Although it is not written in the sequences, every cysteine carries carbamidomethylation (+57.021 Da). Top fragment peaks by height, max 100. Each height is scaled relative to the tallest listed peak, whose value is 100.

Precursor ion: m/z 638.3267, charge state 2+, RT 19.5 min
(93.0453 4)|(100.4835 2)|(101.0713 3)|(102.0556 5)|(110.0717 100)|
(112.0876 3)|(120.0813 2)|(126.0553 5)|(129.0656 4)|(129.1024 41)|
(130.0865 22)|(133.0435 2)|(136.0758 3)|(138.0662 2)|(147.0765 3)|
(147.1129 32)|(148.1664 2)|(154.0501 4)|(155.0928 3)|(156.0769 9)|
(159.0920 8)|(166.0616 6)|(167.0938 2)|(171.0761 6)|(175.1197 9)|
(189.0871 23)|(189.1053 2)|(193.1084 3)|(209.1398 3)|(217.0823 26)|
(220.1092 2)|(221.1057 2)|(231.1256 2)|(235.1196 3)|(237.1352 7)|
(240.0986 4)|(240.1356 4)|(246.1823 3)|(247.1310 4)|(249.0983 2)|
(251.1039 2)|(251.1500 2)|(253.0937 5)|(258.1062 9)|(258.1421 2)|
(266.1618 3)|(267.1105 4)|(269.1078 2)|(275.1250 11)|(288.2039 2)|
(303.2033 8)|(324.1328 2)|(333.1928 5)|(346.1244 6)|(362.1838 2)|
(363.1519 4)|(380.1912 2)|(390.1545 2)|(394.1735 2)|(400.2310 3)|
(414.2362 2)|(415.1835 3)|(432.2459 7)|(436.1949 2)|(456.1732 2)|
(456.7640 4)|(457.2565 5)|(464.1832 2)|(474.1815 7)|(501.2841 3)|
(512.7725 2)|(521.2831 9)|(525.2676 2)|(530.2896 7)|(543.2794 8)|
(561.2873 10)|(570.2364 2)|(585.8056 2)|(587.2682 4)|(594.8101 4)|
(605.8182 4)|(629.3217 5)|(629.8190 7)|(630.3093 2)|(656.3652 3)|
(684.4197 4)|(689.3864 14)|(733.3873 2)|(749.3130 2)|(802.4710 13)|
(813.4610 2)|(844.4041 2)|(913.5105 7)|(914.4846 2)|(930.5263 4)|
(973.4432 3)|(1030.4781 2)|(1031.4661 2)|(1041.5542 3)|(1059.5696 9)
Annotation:
129.1024,y1-H2O+
147.1129,y1+
217.0823,b2+
189.0871,a2+
130.0865,y1-NH3+
689.3864,y6+
802.4710,y7+
561.2873,y5+
521.2831,y9-H2O++
1059.5696,y9+
303.2033,y3+
543.2794,y5-H2O+
530.2896,y9++
432.2459,y4+
474.1815,b4+
629.8190,precursor-NH3++
913.5105,y8-NH3+
346.1244,b3+
629.3217,precursor-H2O++
457.2565,y8-NH3++
102.0556,immonium E
456.7640,y8-H2O++
930.5263,y8+
594.8101,y10++
587.2682,b5+
1041.5542,y9-H2O+
973.4432,b8+
101.0713,immonium Q
246.1823,y2+
415.1835,int. EEGV
585.8056,y10-H2O++
1030.4781,b9+
456.1732,b4-H2O+
414.2362,y4-H2O+
844.4041,b7+
570.2364,b5-NH3+
Peptide matches: {"SEEQLKEEGVK": "99%"}
Modified residues: none | Elemental formula: C53H90N14O22 | Calculated monoisotopic mass: 1274.6354 Da | Observed mass: 1274.639 Da

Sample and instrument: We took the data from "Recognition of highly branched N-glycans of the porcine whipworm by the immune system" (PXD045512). The sample is from Trichuris suis. The protein sample was treated with trypsin for digestion. Data were collected on Q Exactive.